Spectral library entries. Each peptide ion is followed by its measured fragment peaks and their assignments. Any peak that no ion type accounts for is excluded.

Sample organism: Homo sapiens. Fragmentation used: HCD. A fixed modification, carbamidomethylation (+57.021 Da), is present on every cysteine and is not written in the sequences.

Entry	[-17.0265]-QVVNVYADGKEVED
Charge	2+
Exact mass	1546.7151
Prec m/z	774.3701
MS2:
134.046 | 8 = y1
136.077 | 14 = Imm-Y
186.126 | 23 = internal GK
193.099 | 12 = b2-H2O
201.126 | 4 = internal EV-CO
211.109 | 3 = b2
214.121 | 55 = internal VN
229.120 | 5 = internal EV
245.079 | 42 = y2-H2O
263.090 | 9 = y2
282.183 | 7 = a3
301.153 | 4 = internal DGK
310.179 | 29 = b3
313.190 | 5 = internal VVN
372.191 | 5 = internal ADGK
396.228 | 12 = a4
407.160 | 3 = internal YADG
414.240 | 5 = internal GKEV
424.224 | 52 = b4
430.196 | 4 = internal DGKE
495.298 | 20 = a5
523.293 | 100 = b5
529.270 | 7 = b10++
619.296 | 2 = y5
658.310 | 9 = y6-H2O
676.320 | 18 = y6
686.356 | 7 = b6
757.391 | 5 = b7
791.350 | 18 = y7
862.387 | 33 = y8
1007.441 | 4 = y9-H2O
1025.453 | 62 = y9
1124.515 | 7 = y10
1186.582 | 23 = b11
1238.560 | 4 = y11
1285.652 | 11 = b12
$$$$
Estimated confidence: confident

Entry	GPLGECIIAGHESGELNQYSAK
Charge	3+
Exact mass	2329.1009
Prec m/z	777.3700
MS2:
110.072 | 19 = Imm-H
127.087 | 55 = a2
129.103 | 23 = y1-H2O
130.087 | 7 = y1-NH3
136.076 | 7 = Imm-Y
143.118 | 12 = internal LG-CO
147.113 | 27 = y1
155.082 | 100 = b2
171.113 | 8 = internal LG
183.150 | 14 = internal PL-CO
211.145 | 8 = internal PL
218.150 | 6 = y2
240.171 | 15 = a3
243.133 | 6 = internal EL
268.166 | 17 = b3
305.183 | 17 = y3
325.187 | 7 = b4
347.102 | 18 = internal GEC
468.245 | 5 = y4
596.309 | 4 = y5
710.344 | 13 = y6
823.437 | 7 = y7
1079.500 | 6 = y10-NH3
1096.526 | 26 = y10
1225.575 | 14 = y11
1419.641 | 13 = y13
1490.695 | 5 = y14
1491.703 | 6 = y14 iso1
$$$$
Estimated confidence: fairly confident